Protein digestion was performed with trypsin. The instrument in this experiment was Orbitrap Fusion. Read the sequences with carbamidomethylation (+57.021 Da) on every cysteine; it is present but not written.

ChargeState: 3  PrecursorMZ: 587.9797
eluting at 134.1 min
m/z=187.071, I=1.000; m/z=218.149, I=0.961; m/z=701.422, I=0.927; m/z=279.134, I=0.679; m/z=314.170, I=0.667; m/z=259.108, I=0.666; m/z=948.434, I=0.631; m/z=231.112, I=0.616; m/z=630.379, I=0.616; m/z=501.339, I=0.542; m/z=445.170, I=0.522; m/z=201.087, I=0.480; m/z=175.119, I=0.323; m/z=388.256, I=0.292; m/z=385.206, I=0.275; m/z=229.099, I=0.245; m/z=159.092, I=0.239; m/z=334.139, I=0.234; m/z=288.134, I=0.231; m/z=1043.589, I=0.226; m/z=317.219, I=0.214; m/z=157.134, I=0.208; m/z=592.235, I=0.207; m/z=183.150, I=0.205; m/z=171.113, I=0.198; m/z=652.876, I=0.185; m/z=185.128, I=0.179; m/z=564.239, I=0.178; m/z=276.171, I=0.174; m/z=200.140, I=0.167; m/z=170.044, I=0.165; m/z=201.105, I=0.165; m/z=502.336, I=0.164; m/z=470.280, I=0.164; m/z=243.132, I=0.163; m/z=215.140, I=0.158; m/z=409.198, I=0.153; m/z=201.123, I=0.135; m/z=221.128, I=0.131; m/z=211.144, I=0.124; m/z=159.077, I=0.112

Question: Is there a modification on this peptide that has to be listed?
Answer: Yes, record cyclisation to pyroglutamate on the N-terminus.

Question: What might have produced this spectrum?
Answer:
1. [Gln->pyro-Glu]-QFGEFKPMLAELAVAK, probability 0.99

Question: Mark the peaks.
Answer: 218.149 [y2+], 317.219 [y3+], 388.256 [y4+], 501.339 [y5+], 630.379 [y6+], 701.422 [y7+], 259.108 [b2+], 445.170 [b4+], 592.235 [b5+], 409.198 [b7++], 948.434 [b8+], 200.140 [y2-H2O+], 201.123 [y2-NH3+], 231.112 [a2+], 288.134 [a3+], 157.134 [internal-LA-CO], 159.077 [internal-GE-CO], 171.113 [internal-AV], 185.128 [internal-LA], 187.071 [internal-GE], 201.087 [internal-AE], 201.105 [internal-PM-CO], 215.140 [internal-EL-CO], 229.099 [internal-PM], 243.132 [internal-EL], 276.171 [internal-FK], 314.170 [internal-LAE], 334.139 [internal-FGE], 385.206 [internal-AELA], 470.280 [internal-KPML]